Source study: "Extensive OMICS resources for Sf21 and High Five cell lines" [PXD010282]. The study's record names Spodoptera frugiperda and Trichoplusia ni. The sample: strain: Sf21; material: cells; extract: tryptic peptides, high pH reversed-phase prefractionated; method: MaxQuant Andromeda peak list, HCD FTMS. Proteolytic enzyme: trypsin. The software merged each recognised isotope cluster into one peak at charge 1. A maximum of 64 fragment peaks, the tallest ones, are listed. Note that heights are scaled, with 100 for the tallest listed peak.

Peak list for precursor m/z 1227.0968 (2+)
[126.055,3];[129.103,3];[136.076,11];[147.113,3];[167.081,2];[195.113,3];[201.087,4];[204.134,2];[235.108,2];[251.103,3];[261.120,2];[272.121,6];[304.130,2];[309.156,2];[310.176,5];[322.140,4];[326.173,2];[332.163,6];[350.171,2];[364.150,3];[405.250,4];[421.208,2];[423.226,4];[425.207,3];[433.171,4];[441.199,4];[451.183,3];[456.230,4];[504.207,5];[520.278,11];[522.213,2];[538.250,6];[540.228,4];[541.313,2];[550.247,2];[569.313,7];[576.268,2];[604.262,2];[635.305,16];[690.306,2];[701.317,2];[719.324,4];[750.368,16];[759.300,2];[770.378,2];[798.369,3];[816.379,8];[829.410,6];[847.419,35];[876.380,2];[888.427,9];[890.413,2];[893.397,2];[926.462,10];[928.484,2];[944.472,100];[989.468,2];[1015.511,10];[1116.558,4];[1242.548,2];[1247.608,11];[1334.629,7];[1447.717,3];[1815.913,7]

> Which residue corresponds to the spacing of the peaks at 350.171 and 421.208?
Gap: 71.037 | Match: alanine (A) | Residue mass: 71.037

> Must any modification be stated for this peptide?
No modification to report.

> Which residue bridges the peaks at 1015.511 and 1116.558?
The spacing of 101.047 matches threonine (T), whose residue mass is 101.048.

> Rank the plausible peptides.
* VSYAEANSALLSMTAPPPLDDYK: 0.98

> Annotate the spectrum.
147.113 is y1 +K; 310.176 is y2 +Y; 425.207 is y3 +D; 540.228 is y4 +D; 750.368 is y6 +PL; 847.419 is y7 +P; 944.472 is y8 +P; 1015.511 is y9 +A; 1116.558 is y10 +T; 1247.608 is y11 +M; 1334.629 is y12 +S; 1447.717 is y13 +L; 350.171 is b3 +VSY; 421.208 is b4 +A; 550.247 is b5 +E; 893.397 is b9; 129.103 is y1-H2O; 635.305 is y5-H2O; 829.410 is y7-H2O; 926.462 is y8-H2O; 332.163 is b3-H2O; 876.380 is b9-NH3; 195.113 is internal PP; 201.087 is internal AE; 235.108 is internal YA; 251.103 is internal SY; 304.130 is internal MTA; 322.140 is internal SYA; 326.173 is internal PLD; 364.150 is internal YAE; 405.250 is internal PPPL; 423.226 is internal PPLD; 441.199 is internal PLDD; 451.183 is internal SYAE; 520.278 is internal PPPLD; 538.250 is internal PPLDD; 604.262 is internal PLDDY; 701.317 is internal PPLDDY; 136.076 is immonium Y

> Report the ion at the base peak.
Peak at m/z 944.472, assigned y8: the last 8 residues (PPPLDDYK), charge 1+.

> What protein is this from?
Unextended protein (LOC118278551, A0A9R0F2H2, Spodoptera frugiperda), residues 267 to 289 (shared; other genes: 1).

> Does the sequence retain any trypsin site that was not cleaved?
No site was missed.